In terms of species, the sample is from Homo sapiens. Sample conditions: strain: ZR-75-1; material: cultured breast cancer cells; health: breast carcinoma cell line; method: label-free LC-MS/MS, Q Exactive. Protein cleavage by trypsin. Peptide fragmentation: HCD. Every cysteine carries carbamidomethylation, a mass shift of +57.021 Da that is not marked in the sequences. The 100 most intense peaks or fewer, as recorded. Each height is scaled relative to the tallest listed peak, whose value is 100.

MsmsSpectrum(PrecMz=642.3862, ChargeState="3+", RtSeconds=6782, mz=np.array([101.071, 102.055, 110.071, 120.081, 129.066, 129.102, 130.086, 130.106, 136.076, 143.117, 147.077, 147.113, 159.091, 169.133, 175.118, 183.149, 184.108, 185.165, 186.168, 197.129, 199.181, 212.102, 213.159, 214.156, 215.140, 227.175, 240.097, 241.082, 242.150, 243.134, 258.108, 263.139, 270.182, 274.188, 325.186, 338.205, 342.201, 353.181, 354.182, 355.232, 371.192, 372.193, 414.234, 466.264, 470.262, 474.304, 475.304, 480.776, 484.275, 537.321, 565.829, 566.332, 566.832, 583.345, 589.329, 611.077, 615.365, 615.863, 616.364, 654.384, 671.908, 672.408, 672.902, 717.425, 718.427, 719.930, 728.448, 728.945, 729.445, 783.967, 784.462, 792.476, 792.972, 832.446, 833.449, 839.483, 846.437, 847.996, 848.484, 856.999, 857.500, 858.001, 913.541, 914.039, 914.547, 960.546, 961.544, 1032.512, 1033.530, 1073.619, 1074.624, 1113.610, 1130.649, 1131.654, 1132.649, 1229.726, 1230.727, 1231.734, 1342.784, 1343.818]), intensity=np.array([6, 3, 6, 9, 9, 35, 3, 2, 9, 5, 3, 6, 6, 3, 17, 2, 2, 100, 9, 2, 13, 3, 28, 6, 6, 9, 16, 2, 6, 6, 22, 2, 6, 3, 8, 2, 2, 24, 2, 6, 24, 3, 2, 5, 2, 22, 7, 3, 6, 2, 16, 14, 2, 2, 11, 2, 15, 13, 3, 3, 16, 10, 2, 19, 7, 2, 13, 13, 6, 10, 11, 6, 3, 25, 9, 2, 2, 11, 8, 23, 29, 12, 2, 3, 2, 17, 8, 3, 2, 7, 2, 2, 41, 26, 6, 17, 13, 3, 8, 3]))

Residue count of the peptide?
Residue count: 17.

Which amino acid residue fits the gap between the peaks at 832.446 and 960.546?
A difference of 128.100 is observed; it matches lysine (K), residue mass 128.095.

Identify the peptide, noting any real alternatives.
VIEQLLVGLKDKDTVVR
ID confidence: very high, 99%

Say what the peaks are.
175.118 = y(1); 274.188 = y(2); 474.304 = y(4); 589.329 = y(5); 717.425 = y(6); 832.446 = y(7); 960.546 = y(8); 480.776 = y(8) 2+; 1073.619 = y(9); 537.321 = y(9) 2+; 1130.649 = y(10); 565.829 = y(10) 2+; 1229.726 = y(11); 615.365 = y(11) 2+; 671.908 = y(12) 2+; 728.448 = y(13) 2+; 792.476 = y(14) 2+; 856.999 = y(15) 2+; 913.541 = y(16) 2+; 213.159 = b(2); 342.201 = b(3); 470.262 = b(4); 583.345 = b(5); 1113.610 = y(10)-NH3; 719.930 = y(13)-NH3 2+; 783.967 = y(14)-NH3 2+; 847.996 = y(15)-H2O 2+; 848.484 = y(15)-NH3 2+; 185.165 = a(2); 199.181 = internal-LL-CO; 214.156 = internal-QL-CO; 215.140 = internal-IE-CO; 227.175 = internal-LL; 240.097 = internal-EQ-H2O; 242.150 = internal-QL; 243.134 = internal-IE; 258.108 = internal-EQ; 270.182 = internal-LVG; 353.181 = internal-IEQ-H2O; 355.232 = internal-QLL; 371.192 = internal-IEQ; 414.234 = internal-GLKD; 484.275 = internal-IEQL; 101.071 = Imm-Q; 102.055 = Imm-E; 186.168 = a(2) isotope; 354.182 = internal-IEQ-H2O isotope; 372.193 = internal-IEQ isotope; 475.304 = y(4) isotope; 566.332 = y(10) 2+ isotope; 566.832 = y(10) 2+ 2nd isotope; 615.863 = y(11) 2+ isotope; 616.364 = y(11) 2+ 2nd isotope; 672.408 = y(12) 2+ isotope; 718.427 = y(6) isotope; 728.945 = y(13) 2+ isotope; 729.445 = y(13) 2+ 2nd isotope; 784.462 = y(14)-NH3 2+ isotope; 792.972 = y(14) 2+ isotope; 833.449 = y(7) isotope; 857.500 = y(15) 2+ isotope; 858.001 = y(15) 2+ 2nd isotope; 914.039 = y(16) 2+ isotope; 914.547 = y(16) 2+ 2nd isotope; 961.544 = y(8) isotope; 1074.624 = y(9) isotope; 1131.654 = y(10) isotope; 1132.649 = y(10) 2nd isotope; 1230.727 = y(11) isotope; 1231.734 = y(11) 2nd isotope

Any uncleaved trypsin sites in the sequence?
Cleavage was missed after K10 and K12, for a total of 2.

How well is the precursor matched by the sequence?
Compared with the calculated m/z (642.3858), the error amounts to +0.5 ppm.

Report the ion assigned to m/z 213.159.
For m/z 213.159, the assignment is b(2): the first 2 residues (VI), charge 1+.